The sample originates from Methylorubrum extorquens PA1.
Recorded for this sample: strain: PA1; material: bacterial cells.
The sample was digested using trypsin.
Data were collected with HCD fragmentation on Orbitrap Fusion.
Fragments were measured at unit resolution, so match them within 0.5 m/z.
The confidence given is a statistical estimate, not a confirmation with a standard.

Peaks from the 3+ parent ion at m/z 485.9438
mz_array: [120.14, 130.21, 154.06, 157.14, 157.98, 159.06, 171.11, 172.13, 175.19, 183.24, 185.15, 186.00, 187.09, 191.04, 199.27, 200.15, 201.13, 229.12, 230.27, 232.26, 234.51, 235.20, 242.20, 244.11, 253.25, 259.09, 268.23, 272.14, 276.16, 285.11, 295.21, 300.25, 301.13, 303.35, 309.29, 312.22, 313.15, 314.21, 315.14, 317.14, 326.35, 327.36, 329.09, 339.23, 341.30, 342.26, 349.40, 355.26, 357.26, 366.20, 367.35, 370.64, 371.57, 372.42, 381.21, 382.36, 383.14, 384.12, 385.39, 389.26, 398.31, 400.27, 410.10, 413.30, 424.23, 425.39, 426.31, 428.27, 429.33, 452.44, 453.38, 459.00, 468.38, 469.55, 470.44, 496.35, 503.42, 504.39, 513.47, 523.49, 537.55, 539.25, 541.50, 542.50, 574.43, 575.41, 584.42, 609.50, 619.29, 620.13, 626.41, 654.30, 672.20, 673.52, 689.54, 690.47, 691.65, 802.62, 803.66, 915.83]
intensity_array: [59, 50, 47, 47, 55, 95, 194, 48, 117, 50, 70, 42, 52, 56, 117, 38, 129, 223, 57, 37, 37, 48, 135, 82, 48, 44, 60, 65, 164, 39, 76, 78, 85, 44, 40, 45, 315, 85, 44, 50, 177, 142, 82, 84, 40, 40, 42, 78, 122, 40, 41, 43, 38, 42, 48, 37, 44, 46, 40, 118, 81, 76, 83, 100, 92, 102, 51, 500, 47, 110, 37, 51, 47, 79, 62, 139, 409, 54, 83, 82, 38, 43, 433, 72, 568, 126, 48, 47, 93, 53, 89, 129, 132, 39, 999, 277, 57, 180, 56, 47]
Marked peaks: 175.19 y1; 276.16 y2; 389.26 y3; 503.42 y4; 574.43 y5; 689.54 y6; 802.62 y7; 672.20 y13++; 229.12 b2; 300.25 b3; 357.26 b4; 541.50 b6; 654.30 b7; 339.23 b4-H2O; 201.13 a2; 504.39 y4 M+1; 542.50 b6 M+1; 575.41 y5 M+1; 690.47 y6 M+1; 803.66 y7 M+1
First choice: IDAGLALIDANLTR, very strong
Formula: C63H110N18O21
Monoisotopic mass: 1454.8093 Da
Error: +0.2 ppm
Share of listed intensity explained: 43%
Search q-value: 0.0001
Protein match: 3-hydroxybutyryl-CoA dehydrogenase (hbdA, A0A1P8QWF7)
Protein positions: 41-54
Taxon: Methylorubrum extorquens
Stretches of unproven order: L5-A6